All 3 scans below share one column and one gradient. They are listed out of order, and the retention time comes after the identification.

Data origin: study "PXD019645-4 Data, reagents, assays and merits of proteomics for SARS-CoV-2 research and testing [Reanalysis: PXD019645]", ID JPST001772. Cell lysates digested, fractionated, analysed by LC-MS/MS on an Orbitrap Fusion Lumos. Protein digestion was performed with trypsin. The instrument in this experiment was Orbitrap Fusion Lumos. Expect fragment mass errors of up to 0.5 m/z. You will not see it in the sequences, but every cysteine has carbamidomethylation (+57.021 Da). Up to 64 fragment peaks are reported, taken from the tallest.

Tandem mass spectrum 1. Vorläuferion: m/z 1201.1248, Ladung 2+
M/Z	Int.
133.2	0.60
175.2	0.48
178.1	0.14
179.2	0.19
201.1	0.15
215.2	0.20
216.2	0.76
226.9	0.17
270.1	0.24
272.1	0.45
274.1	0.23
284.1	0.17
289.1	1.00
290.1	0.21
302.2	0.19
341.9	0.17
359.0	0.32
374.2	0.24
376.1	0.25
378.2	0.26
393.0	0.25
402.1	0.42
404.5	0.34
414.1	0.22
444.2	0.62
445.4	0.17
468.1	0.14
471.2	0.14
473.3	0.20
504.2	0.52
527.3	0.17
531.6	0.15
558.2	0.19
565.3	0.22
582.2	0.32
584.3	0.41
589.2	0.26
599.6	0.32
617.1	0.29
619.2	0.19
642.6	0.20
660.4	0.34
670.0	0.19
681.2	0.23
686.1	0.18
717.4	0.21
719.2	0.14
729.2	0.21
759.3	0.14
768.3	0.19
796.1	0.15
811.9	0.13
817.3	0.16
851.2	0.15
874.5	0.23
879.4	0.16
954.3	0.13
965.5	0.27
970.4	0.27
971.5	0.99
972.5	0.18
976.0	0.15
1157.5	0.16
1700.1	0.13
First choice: SQCQISLDVTLSVPNVSEGIVR
Confidence in the match: 99%
Labelled peaks:
ion	m/z
y1	175.2
b2	216.2
y2	274.1
b3-NH3	359.0
b3	376.1
y4	444.2
y4 iso1	445.4
b4	504.2
a5	589.2
b5	617.1
y6	660.4
y13^2 or b6-H2O	686.1
y7	759.3
b7	817.3
y9	970.4
Eluted at 15.4 min

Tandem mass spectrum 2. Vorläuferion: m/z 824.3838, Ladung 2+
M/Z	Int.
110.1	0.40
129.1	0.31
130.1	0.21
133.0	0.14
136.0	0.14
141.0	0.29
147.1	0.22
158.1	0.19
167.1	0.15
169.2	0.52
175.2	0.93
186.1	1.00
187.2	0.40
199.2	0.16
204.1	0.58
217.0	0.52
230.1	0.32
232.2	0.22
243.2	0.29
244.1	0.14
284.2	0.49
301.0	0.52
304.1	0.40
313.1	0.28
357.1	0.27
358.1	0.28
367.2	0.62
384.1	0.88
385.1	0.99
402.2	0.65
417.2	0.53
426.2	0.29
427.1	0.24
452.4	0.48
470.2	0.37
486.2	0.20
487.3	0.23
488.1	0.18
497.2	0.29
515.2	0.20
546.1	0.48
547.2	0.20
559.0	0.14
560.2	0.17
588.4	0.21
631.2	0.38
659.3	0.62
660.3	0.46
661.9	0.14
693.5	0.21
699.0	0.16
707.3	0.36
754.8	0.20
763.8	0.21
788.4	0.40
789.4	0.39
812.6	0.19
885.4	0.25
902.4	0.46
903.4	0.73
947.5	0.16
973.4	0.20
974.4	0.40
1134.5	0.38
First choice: ANDTICANELEIER
Confidence in the match: 99%
Labelled peaks:
ion	m/z
a2 or y1-NH3	158.1
y1	175.2
b2	186.1
b3	301.0
y2	304.1
b4-H2O	384.1
b4-NH3	385.1
b4	402.2
y3	417.2
y8^2 or a5	487.3
b5-H2O	497.2
b5	515.2
y4	546.1
y4 iso1	547.2
y5	659.3
y6	788.4
y7-NH3	885.4
y7	902.4
y8	973.4
Eluted at 9.8 min

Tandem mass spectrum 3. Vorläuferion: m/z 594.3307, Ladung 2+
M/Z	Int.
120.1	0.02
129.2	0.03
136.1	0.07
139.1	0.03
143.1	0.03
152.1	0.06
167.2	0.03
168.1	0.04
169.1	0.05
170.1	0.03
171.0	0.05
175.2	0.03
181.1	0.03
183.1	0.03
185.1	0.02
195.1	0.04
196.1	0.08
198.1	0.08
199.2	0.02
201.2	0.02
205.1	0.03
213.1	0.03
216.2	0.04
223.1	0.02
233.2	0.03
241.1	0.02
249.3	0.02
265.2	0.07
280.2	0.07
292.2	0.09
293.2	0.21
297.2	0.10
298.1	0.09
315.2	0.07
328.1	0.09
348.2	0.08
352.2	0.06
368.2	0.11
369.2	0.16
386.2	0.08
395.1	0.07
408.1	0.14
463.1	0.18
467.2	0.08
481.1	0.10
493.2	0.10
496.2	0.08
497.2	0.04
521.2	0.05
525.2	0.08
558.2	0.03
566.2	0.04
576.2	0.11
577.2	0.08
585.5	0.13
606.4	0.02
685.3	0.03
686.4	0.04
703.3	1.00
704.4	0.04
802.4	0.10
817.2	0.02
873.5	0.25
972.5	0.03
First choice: QSVAVPLGNFR
Confidence in the match: 99%
Labelled peaks:
ion	m/z
immonium F	120.1
y1	175.2
b2-H2O	198.1
b2	216.2
b3-H2O	297.2
b3	315.2
y6^2	352.2
b4-H2O	368.2
b4-NH3	369.2
b4	386.2
b5-H2O	467.2
y4	493.2
parent-H2O^2	585.5
y5	606.4
y6-H2O	685.3
y6-NH3	686.4
y6	703.3
y6 iso1	704.4
y7	802.4
y8	873.5
y9	972.5
Eluted at 10.5 min